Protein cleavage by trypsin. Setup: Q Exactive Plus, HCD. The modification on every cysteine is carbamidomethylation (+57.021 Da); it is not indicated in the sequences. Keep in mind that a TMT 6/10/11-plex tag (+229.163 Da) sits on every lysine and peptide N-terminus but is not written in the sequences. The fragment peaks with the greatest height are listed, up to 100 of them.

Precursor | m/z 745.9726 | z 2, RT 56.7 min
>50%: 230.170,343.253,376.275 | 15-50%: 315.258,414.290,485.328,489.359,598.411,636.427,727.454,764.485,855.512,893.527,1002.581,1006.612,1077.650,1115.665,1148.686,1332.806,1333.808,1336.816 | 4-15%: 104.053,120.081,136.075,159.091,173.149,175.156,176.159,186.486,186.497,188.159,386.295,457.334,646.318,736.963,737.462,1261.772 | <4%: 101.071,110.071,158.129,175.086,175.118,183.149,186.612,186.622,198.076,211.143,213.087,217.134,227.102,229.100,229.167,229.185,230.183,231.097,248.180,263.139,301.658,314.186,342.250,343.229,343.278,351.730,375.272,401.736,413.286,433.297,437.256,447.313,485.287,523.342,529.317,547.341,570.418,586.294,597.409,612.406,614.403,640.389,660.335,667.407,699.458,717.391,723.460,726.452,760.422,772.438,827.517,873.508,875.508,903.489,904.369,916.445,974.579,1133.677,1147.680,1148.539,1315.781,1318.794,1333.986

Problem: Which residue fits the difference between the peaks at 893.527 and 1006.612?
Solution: The match is leucine or isoleucine (L/I): gap 113.085, residue mass 113.084.

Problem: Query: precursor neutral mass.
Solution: By the relation M = (m/z − 1.00728) × 2, M is 1489.931 Da.

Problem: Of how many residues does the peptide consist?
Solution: Residue count: 9.

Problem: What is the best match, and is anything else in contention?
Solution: IAALEQFLK
Match confidence: almost certain, 99%

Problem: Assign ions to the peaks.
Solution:
ion	m/z
Q immonium	101.07
F immonium	120.08
whole tag	230.17
a1	315.26
b1	343.25
y1	376.28
a2	386.30
b2	414.29
a3	457.33
b3	485.33
y2	489.36
a4	570.42
b4	598.41
y3	636.43
a5	699.46
b5	727.45
precursor-H2O++	736.96
precursor-NH3++	737.46
y4	764.49
a6	827.52
b6	855.51
y5	893.53
a7	974.58
b7	1002.58
y6	1006.61
y7	1077.65
b8	1115.67
y8	1148.69